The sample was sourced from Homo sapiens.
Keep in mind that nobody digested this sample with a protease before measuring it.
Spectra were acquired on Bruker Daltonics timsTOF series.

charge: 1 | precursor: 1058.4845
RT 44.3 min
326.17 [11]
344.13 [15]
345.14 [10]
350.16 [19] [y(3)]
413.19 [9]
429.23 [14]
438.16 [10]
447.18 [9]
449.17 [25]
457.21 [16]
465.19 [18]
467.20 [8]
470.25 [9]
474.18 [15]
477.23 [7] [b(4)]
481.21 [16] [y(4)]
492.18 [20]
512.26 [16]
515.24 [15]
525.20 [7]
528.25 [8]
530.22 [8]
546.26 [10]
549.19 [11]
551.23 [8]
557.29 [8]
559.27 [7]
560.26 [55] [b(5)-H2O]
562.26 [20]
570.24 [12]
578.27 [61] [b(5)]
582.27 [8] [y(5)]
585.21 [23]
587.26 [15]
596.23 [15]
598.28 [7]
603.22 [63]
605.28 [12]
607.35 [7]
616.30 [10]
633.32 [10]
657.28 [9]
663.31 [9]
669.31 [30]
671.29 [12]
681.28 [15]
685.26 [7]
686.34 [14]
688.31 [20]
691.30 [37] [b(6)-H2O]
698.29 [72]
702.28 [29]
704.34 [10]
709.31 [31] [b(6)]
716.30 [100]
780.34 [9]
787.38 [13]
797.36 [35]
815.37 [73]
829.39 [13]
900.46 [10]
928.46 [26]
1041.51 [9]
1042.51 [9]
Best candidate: YAIETMPSF
Estimated confidence: 90%
Modified residues: none
Precursor mass error: -1.7 ppm
Cleavages seen: 3 of 8
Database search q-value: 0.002
Order not fixed by the main ion series: Y1-E4, P7-F9